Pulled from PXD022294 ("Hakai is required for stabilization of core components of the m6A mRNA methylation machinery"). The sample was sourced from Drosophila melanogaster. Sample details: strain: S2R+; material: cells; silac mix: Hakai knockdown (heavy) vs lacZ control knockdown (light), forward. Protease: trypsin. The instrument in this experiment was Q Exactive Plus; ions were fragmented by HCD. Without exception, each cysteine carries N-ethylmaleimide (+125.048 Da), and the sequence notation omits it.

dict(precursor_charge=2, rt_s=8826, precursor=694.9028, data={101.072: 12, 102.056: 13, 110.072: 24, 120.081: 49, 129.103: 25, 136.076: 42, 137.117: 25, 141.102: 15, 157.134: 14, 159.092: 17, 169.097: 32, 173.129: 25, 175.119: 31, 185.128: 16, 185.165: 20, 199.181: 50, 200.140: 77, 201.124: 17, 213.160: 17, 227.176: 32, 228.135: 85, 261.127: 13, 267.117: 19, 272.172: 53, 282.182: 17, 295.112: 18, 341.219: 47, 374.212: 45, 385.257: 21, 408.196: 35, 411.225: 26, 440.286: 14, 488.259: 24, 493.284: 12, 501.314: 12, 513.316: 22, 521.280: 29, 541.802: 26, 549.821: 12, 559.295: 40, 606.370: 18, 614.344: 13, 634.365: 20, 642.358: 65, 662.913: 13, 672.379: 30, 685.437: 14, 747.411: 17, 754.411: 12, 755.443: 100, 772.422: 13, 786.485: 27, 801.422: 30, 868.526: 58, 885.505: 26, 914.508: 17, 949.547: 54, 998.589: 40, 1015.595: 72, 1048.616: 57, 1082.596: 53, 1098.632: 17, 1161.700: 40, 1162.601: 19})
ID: LLM[Oxidation]FLIEQLPR (confident, 99%)
Modifications: oxidation on M3 | Share of listed intensity explained: 39% | Backbone bonds with an ion: 9 of 10 | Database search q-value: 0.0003 | Protein match: Coiled-coil domain-containing protein 22 homolog (CG9951, Q9VVB4) | Organism: Drosophila melanogaster | Neutral mass: 1387.791 Da | Order taken from the database: none
Interpreted peaks: 101.072 [imm(Q)], 102.056 [imm(E)], 120.081 [imm(F)], 175.119 [y1], 199.181 [a2], 227.176 [b2], 272.172 [y2], 374.212 [b3], 385.257 [y3], 408.196 [LM[Oxidation]F internal], 493.284 [a4], 513.316 [y4], 521.280 [b4], 606.370 [a5], 634.365 [b5], 642.358 [y5], 755.443 [y6], 868.526 [y7], 1015.595 [y8], 1098.632 [y9-CH4SO]